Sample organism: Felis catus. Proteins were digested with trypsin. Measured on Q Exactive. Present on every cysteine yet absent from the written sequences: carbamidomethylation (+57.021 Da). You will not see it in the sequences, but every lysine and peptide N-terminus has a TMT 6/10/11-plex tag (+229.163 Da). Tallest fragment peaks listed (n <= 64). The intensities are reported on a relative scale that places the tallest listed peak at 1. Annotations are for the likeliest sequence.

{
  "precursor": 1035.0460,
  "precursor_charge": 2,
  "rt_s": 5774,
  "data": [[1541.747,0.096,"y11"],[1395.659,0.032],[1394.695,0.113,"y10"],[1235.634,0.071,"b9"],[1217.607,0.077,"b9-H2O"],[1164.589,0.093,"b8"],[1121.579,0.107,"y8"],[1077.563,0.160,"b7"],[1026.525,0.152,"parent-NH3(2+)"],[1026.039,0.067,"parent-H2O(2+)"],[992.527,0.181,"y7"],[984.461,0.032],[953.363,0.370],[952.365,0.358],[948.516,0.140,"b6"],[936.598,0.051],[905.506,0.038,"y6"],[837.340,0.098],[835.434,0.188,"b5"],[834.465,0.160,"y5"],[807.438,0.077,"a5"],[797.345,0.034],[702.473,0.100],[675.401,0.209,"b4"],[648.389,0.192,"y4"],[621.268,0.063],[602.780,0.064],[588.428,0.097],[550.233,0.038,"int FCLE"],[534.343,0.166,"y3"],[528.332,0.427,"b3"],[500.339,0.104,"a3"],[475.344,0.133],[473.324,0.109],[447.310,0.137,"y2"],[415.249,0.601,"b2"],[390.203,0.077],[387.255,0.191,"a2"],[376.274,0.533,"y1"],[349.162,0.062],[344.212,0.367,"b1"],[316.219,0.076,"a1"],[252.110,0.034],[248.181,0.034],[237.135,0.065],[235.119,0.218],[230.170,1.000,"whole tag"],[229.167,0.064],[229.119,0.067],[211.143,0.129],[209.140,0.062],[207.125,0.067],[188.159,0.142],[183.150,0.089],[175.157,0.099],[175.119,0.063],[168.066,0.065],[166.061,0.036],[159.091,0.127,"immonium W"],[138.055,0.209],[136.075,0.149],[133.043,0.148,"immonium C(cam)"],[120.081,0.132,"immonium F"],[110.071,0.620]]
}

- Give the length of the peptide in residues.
  14 residues.

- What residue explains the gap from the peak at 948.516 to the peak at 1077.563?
  The residue mass of glutamate (E) is 129.043, which matches the gap of 129.047.

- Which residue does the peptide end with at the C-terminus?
  Lysine (K).

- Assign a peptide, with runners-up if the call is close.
  NALFCLESAWNSAK - 99%

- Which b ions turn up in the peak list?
  b1, b2, b3, b4, b5, b6, b7, b8 and b9.